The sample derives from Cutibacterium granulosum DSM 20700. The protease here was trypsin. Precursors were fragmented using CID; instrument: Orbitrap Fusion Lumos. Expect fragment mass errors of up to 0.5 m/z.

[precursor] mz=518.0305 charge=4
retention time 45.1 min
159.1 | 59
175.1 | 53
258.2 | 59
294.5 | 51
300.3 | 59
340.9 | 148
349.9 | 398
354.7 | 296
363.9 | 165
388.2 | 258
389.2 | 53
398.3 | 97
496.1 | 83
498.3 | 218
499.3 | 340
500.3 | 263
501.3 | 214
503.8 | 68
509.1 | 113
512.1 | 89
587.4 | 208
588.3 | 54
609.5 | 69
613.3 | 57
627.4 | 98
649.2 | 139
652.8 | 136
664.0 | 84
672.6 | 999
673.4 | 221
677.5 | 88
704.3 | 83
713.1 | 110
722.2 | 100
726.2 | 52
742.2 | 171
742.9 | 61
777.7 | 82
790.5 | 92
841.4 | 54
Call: LFHQTVGLRDEWAQLQK
How sure: very high
Other candidates: none
Molecular formula: C94H145N27O26 | Intensity explained: 58% | Cleavages seen: 8 of 16 | Measured neutral mass: 2068.093 Da
Annotated peaks:
- 388.2: y3
- 294.5: y5(2+)
- 672.6: y11(2+)
- 722.2: y12(2+)
- 652.8: y16(3+)
- 398.3: b3
- 627.4: b5
- 726.2: b6
- 363.9: b6(2+)
- 649.2: b11(2+)
- 742.2: b12(2+)
- 777.7: b13(2+)
- 841.4: b14(2+)
- 258.2: y2-NH3
- 499.3: y4-NH3
- 713.1: y12-H2O(2+)
- 609.5: b5-H2O
- 498.3: y4-H2O or a4
- 587.4: y5 or y9(2+)
- 159.1: W immonium
- 389.2: y3 M+1